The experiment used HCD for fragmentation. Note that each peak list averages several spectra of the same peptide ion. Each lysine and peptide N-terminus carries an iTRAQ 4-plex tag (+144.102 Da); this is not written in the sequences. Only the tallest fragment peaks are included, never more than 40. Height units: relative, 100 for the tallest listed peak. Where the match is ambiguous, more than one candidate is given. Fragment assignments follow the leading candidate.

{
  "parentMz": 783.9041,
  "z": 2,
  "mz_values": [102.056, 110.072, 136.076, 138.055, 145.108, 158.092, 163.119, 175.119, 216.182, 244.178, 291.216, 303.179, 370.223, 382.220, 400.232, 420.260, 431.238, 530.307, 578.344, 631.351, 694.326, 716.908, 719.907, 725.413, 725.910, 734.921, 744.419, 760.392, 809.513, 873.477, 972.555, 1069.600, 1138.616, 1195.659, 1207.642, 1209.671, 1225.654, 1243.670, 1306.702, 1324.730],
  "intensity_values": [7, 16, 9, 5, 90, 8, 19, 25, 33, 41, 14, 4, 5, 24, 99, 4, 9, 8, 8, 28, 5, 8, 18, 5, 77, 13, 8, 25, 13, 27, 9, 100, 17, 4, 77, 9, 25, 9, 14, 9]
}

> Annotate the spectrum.
175.119: y1 +R
303.179: y2 +Q
431.238: y3 +Q
530.307: y4 +V
631.351: y5 +T
760.392: y6 +E
873.477: y7 +L
972.555: y8 +V
1069.600: y9 +P
244.178: b1 +V
694.326: b5
158.092: y1-17
1138.616: y10-98
1225.654: y11-98
400.232: b3-98
216.182: a1
734.921: precursor-98^2+
102.056: immonium E
145.108: tag ion

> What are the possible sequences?
#1 VSS[+79.9663]PVLETVQQR - 0.98

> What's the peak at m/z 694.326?
Identity of m/z 694.326: b5 - the first 5 residues (VSSPV), charge 1+.

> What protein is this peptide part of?
Serine/arginine repetitive matrix protein 2 (Srrm2, Q8BTI8), residues 1358 to 1369.

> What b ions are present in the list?
b1 and b5.

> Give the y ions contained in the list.
y1, y2, y3, y4, y5, y6, y7, y8 and y9.